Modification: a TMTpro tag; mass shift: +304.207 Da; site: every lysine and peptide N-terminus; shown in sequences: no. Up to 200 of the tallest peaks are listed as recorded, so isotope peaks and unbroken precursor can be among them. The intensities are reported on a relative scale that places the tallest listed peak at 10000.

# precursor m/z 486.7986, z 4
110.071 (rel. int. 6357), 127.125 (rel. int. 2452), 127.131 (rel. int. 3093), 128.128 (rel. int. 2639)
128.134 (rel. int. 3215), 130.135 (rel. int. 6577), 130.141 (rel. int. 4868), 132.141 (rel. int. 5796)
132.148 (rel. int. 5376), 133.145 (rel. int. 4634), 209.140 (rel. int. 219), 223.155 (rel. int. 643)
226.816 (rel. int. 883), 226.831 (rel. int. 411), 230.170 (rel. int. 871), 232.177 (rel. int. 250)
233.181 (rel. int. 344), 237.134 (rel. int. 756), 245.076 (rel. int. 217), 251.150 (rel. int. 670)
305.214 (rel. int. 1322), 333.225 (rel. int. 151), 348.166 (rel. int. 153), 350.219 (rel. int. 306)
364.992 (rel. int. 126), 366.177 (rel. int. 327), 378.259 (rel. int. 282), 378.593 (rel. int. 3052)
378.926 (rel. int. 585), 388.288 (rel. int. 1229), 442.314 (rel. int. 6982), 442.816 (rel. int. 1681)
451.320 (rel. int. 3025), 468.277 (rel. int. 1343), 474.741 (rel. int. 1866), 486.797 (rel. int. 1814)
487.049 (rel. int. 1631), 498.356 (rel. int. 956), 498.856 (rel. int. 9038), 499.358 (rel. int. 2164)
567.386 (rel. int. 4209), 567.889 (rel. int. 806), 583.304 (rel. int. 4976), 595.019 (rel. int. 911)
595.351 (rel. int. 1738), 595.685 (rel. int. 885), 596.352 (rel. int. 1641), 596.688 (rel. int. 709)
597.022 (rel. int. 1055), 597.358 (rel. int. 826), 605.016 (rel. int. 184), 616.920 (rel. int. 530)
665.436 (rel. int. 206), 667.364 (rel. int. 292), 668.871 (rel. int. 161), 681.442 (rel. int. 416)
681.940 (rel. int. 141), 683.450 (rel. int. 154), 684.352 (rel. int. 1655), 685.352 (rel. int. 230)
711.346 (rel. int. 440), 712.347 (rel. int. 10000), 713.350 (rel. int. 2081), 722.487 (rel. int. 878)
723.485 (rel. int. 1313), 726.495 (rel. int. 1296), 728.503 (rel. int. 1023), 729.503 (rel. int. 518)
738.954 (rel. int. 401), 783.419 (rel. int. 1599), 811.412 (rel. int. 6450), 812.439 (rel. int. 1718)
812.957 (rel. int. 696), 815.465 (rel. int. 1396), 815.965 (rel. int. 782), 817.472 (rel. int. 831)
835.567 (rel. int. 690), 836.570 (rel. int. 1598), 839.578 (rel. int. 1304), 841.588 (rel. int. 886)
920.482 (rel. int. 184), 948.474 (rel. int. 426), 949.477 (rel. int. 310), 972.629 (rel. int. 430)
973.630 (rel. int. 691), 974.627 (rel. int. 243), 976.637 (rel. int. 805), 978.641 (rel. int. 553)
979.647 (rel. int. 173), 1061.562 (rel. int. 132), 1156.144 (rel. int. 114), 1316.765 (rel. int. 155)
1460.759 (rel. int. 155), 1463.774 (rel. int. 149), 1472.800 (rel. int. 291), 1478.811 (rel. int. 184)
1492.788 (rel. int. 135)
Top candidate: YDEVHLKK
Conf.: 99%
Not ruled out: -
Mods: only the fixed ones
Formula: C71[13C]21H149N15[15N]6O23
Calculated monoisotopic mass: 1943.1662 Da
Matched intensity: 78%
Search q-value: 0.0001
From protein: Endonuclease/exonuclease/phosphatase domain-containing protein (Bd2360, Q6MKM8)
Fragment assignments:
Imm-H: 110.071
reporter ion: 127.125
reporter ion: 127.131
reporter ion: 128.128
reporter ion: 128.134
reporter ion: 130.135
reporter ion: 130.141
reporter ion: 132.141
reporter ion: 132.148
reporter ion: 133.145
internal VH-CO: 209.140
internal HL-CO: 223.155
internal VH: 237.134
internal DE: 245.076
internal HL: 251.150
cleaved tag: 305.214
internal EVH-H2O: 348.166
internal VHL: 350.219
internal EVH: 366.177
y4+++: 378.593
y4+++ 13C: 378.926
y2++: 442.314
y2++ 13C: 442.816
y1: 451.320
b1: 468.277
b5++: 474.741
precursor++++: 486.797
precursor++++ 13C: 487.049
y3++: 498.856
y3++ 13C: 499.358
y4++: 567.386
y4++ 13C: 567.889
b2: 583.304
y5++: 616.920
y6++: 681.442
y6++ 13C: 681.940
internal HLK: 683.450
a3: 684.352
a3 13C: 685.352
b3: 712.347
b3 13C: 713.350
y7++: 738.954
a4: 783.419
b4: 811.412
a5: 920.482
b5: 948.474
b5 13C: 949.477
b6: 1061.562

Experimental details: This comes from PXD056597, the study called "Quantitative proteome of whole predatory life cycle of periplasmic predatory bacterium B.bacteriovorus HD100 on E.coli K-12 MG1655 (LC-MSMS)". Taxon: Bdellovibrio bacteriovorus HD100. Experimental condition: strain: HD100 and K-12 MG1655; material: cell pellet; genotype: wild type; medium: Ca/HEPES buffer. Digestion of the proteins employed trypsin. Recorded on Orbitrap Fusion Lumos.